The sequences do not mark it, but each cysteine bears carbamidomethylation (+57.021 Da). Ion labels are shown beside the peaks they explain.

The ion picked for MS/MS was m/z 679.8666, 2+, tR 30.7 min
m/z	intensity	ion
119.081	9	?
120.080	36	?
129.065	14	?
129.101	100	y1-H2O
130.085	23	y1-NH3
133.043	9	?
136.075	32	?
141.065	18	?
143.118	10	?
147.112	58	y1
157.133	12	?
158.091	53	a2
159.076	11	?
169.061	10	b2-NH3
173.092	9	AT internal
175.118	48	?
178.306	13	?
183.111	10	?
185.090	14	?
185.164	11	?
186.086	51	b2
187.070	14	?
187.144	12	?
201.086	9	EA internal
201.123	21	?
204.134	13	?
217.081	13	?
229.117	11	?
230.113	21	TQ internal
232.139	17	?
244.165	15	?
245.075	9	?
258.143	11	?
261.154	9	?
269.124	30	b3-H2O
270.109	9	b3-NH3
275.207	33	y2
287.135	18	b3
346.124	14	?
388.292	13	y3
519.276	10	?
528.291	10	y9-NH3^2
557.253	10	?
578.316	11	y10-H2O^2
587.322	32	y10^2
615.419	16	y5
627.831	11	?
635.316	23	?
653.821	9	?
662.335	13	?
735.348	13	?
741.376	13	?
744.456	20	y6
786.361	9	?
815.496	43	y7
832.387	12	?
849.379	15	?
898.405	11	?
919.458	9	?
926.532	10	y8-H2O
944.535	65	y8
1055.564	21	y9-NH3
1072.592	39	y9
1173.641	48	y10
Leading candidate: NATQEAENLIKK [99%]
Formula: C57H99N17O21
Error: -1.1 ppm
Backbone bonds with an ion: 9 of 11
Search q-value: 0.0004

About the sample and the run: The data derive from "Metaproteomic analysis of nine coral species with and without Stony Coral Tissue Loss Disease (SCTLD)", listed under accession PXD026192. Sample conditions: organism: Meandrina meandrites; material: coral nubbin (tissue with skeleton). Cleavage enzyme: trypsin. For these measurements the instrument was Orbitrap Fusion Lumos.